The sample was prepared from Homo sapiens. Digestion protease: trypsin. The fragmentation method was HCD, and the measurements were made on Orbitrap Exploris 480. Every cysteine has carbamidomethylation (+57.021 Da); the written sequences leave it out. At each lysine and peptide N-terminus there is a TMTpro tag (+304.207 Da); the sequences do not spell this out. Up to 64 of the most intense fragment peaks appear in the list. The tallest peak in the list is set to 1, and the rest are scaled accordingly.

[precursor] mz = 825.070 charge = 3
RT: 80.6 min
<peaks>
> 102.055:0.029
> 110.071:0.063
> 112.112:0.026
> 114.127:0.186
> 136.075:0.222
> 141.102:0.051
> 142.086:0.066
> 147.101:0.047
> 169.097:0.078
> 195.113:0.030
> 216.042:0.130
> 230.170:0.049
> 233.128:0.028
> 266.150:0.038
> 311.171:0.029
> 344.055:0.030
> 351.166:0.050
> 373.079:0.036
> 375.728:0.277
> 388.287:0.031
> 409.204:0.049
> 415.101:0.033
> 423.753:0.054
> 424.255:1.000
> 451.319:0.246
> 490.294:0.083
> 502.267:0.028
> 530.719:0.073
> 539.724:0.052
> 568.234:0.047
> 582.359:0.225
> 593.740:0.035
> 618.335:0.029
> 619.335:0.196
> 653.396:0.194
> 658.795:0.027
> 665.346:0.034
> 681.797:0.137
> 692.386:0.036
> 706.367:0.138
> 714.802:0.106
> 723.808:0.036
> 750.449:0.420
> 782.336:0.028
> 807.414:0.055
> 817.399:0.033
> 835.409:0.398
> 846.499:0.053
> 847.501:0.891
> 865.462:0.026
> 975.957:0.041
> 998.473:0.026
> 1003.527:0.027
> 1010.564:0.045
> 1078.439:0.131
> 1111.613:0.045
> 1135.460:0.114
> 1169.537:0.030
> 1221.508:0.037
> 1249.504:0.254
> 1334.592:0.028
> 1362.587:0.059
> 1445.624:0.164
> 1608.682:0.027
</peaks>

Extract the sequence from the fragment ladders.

The neutral mass calculated from the precursor m/z 825.070 and charge 3+ is 2472.188 Da.

From a start of water plus a proton (19.018), the y ions read from the C-terminal end:
y1 451.319: +432.301 = K(+304.21)
y2 582.359: +131.040 = M
y3 653.396: +71.037 = A
y4 750.449: +97.053 = P
y5 847.501: +97.052 = P
y6 1010.564: +163.063 = Y
y7 1111.613: +101.049 = T
Going from the last y ion to the whole peptide (MH+): 1361.58 = an unresolved gap

The b series goes from the N-terminus, and its starting value is a proton (1.007):
b2 490.294: +489.287 = tentatively A + N, or G + Q, after taking off the terminal +304.21, order unknown
b3 619.335: +129.041 = E
b4 706.367: +87.032 = S
b5 835.409: +129.042 = E
b6 1078.439: +243.030 = Y(+79.97)
b7 1135.460: +57.021 = G
b8 1249.504: +114.044 = N
b9 1362.587: +113.083 = L/I

Together the steps give <gap 489.287>ESEY(+79.97)GNLTYPPAMK, with each open stretch written as its mass. I and L are not distinguished.

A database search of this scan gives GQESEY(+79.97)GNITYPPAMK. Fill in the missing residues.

(+304.21)-GQ weighs 489.287, for the gap of 489.287.
Peptide mass: 2472.189 Da (calculated).

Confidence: 99%
Fragment ions: 102.055 = immonium E; 136.075 = immonium Y; 141.102 = internal PA-CO; 169.097 = internal PA; 195.113 = internal PP; 216.042 = immonium Y(ph); 266.150 = internal PPA; 373.079 = internal EY(+79.97); 375.728 = y4++; 415.101 = internal Y(+79.97)GN; 424.255 = y5++; 451.319 = y1; 490.294 = b2; 582.359 = y2; 619.335 = b3; 653.396 = y3; 706.367 = b4; 750.449 = y4; 807.414 = a5; 817.399 = b5-H2O; 835.409 = b5; 847.501 = y5; 1010.564 = y6; 1078.439 = b6; 1111.613 = y7; 1135.460 = b7; 1221.508 = a8; 1249.504 = b8; 1334.592 = a9; 1362.587 = b9; 1445.624 = b10-H2O; 1608.682 = b11-H2O